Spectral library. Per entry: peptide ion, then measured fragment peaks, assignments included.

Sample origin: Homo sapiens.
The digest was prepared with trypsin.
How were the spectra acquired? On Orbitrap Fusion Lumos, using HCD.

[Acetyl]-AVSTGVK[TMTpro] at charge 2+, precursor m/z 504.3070
451.321 (rel. int. 1000) (y1);
607.411 (rel. int. 556) (y3);
550.389 (rel. int. 264) (y2);
282.145 (rel. int. 257) (b3-H2O);
213.124 (rel. int. 203) (b2);
708.458 (rel. int. 189) (y4);
440.215 (rel. int. 182) (b5-H2O);
365.182 (rel. int. 150);
759.469 (rel. int. 129);
795.490 (rel. int. 124) (y5);
228.098 (rel. int. 104) (internal STG-H2O);
300.156 (rel. int. 88) (b3);
383.193 (rel. int. 73) (b4-H2O);
169.097 (rel. int. 60) (internal VS-H2O);
171.077 (rel. int. 57) (internal ST-H2O);
380.239 (rel. int. 52);
230.170 (rel. int. 41);
210.088 (rel. int. 41);
327.167 (rel. int. 40);
143.082 (rel. int. 36);
161.092 (rel. int. 35) (internal ST-CO);
281.161 (rel. int. 34);
317.182 (rel. int. 34);
189.087 (rel. int. 33) (internal ST);
422.204 (rel. int. 32);
178.406 (rel. int. 29);
149.545 (rel. int. 28);
149.541 (rel. int. 28);
305.215 (rel. int. 27) (whole tag);
270.145 (rel. int. 27);
388.289 (rel. int. 26);
345.728 (rel. int. 26) (y4-H2O++);
252.135 (rel. int. 25);
309.156 (rel. int. 24);
187.108 (rel. int. 23) (internal VS);
246.109 (rel. int. 20) (internal STG);
149.538 (rel. int. 19);
149.548 (rel. int. 18);
777.479 (rel. int. 18) (y5-H2O);
272.161 (rel. int. 18) (a3)
Confidence in the match: 0.99